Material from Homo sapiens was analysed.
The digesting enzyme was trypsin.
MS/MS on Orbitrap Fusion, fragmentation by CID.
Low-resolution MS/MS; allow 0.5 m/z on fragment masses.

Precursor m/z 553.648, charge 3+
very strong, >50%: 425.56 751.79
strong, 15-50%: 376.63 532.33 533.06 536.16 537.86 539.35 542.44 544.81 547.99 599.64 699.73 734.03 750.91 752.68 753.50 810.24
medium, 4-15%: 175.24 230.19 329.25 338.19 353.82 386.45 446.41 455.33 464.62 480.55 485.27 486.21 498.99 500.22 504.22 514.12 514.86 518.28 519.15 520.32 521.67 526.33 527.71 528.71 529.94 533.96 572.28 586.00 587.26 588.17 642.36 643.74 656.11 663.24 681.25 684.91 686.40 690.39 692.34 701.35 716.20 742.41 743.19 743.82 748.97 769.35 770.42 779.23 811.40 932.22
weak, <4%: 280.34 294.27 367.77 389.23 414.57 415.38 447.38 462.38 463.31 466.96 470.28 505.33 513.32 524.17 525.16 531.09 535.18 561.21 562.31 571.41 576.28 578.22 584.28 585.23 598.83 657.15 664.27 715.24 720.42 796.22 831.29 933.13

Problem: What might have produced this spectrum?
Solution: [TMT6plex]-K[TMT6plex]FDFSNLSSR (prob. 0.99)

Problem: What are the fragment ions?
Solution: 462.38 y(4), 576.28 y(5), 810.24 y(7), 425.56 b(3)²⁺, 542.44 b(5)²⁺, 599.64 b(6)²⁺, 656.11 b(7)²⁺, 699.73 b(8)²⁺, 734.03 b(9)-H2O²⁺, 547.99 precursor-H2O³⁺, 811.40 y(7) M+1

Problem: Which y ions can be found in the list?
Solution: y4, y5 and y7.

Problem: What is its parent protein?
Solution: Inhibitor of Bruton tyrosine kinase (IBTK, Q9P2D0), residues 726 to 735.